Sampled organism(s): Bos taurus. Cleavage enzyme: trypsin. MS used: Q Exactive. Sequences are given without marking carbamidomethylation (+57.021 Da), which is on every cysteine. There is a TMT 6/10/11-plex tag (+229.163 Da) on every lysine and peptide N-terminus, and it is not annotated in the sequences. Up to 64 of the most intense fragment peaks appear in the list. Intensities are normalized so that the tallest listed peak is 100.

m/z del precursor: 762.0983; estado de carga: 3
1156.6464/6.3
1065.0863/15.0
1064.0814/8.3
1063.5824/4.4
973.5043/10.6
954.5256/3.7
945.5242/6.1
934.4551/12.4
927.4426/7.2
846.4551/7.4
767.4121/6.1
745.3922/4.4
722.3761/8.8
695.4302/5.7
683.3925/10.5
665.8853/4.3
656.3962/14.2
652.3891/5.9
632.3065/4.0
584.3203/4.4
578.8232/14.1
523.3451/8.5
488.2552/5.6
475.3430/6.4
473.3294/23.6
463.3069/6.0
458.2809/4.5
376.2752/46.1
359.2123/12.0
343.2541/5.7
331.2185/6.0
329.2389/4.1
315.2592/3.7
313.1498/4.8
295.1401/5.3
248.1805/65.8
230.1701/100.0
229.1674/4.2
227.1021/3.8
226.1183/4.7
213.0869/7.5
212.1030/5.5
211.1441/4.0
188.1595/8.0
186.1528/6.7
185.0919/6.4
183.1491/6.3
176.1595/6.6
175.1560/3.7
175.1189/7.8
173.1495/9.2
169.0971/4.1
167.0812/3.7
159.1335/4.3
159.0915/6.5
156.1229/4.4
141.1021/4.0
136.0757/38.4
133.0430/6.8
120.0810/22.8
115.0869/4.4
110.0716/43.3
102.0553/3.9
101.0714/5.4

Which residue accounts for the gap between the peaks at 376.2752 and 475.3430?
A residue mass of 99.0684, that of valine (V), matches the observed gap of 99.0678.

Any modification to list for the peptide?
None to report.

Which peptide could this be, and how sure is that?
* EEGSLLDKMQGYVK | 0.99

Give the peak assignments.
imm. Q at 101.0714 | imm. E at 102.0553 | imm. Y at 136.0757 | whole tag at 230.1701 | a1 at 331.2185 | b1 at 359.2123 | y1 at 376.2752 | y2 at 475.3430 | b2 at 488.2552 | b4 at 632.3065 | y7++ at 656.3962 | b8++ at 665.8853 | y4 at 695.4302 | b5 at 745.3922 | y6 at 954.5256 | b7 at 973.5043

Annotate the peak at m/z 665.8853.
m/z 665.8853 is assigned as b8++, that is, the first 8 residues (EEGSLLDK), charge 2+.

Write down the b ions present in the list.
b1, b2, b4, b5, b7 and b8.

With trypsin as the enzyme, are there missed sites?
1, namely after K8.